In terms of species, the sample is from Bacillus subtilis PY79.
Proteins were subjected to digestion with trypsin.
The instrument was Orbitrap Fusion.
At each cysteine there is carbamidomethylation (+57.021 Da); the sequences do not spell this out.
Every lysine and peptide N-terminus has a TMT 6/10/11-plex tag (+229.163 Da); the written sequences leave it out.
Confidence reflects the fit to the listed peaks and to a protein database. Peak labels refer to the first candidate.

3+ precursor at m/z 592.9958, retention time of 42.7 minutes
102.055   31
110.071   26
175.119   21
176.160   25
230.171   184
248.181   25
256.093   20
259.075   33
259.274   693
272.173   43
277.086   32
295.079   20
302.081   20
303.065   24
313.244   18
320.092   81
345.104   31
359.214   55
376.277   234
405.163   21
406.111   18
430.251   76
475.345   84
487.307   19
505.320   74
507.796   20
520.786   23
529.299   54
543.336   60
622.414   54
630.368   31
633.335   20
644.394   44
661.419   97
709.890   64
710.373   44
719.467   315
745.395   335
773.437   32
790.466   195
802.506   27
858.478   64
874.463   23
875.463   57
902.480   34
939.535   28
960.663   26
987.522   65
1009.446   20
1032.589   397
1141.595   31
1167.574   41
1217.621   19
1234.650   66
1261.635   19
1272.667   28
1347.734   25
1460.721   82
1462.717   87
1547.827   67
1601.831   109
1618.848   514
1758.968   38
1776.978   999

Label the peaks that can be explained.
ion	m/z
y1	376.277
y2	505.320
y3	661.419
y4	790.466
y6	1032.589
y8	1234.650
y9	1347.734
y10^2+	709.890
b1	359.214
b2	430.251
b3	543.336
b4	630.368
b5	745.395
b6	858.478
b7	987.522
b9	1272.667
y2-18	487.307
y3-17	644.394
y4-17	773.437
y5-17	902.480
y6-18^2+	507.796
y8-17	1217.621
p	1776.978
immonium E	102.055
whole tag	230.171

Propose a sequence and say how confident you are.
EAISDLEEREK
Assignment confidence: confident, 99%